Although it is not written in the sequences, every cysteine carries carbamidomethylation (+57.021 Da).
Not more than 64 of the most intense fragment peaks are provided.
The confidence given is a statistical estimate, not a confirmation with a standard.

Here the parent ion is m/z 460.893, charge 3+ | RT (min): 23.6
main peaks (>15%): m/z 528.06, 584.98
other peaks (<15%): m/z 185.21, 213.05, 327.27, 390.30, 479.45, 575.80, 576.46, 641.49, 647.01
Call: VINPN[Deamidated]GWAESHR [0.65] / VIN[Deamidated]PNGWAESHR [0.05]
Annotated peaks (first sequence): 185.21 -> a2, 213.05 -> b2, 327.27 -> b3, 390.30 -> y10(3+), 479.45 -> y8(2+), 528.06 -> y4 or y9(2+), 575.80 -> y10-H2O(2+), 584.98 -> y10(2+), 641.49 -> y11(2+)

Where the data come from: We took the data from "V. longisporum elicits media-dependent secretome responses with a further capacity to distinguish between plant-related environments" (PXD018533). The sample was prepared from Verticillium longisporum. The study compares the secreted proteins (exoproteome) of the vascular plant pathogen Verticillium longisporum grown in different media, including non-plant media, pectin-rich simulated xylem medium and xylem sap extracted from Brassica napus. Pre-grown mycelium was shifted into each medium for four days, and supernatant proteins were analysed by gel-based label-free LC-MS/MS. Supernatant proteins precipitated with TCA/acetone, separated by 12% SDS-PAGE, lanes cut into ten slices, in-gel trypsin digestion; C18 PepMap nano-LC with LTQ Velos Pro MS/MS; Proteome Discoverer Sequest/Mascot search, spectral counting. Conditions of this sample: strain: Vl43; material: culture supernatant (exoproteome); medium: simulated xylem medium; time: 4 days in test medium after 4 days pre-culture. The protease here was trypsin. MS instrument: LTQ Orbitrap Velos | fragmentation: CID. Expect fragment mass errors of up to 0.5 m/z.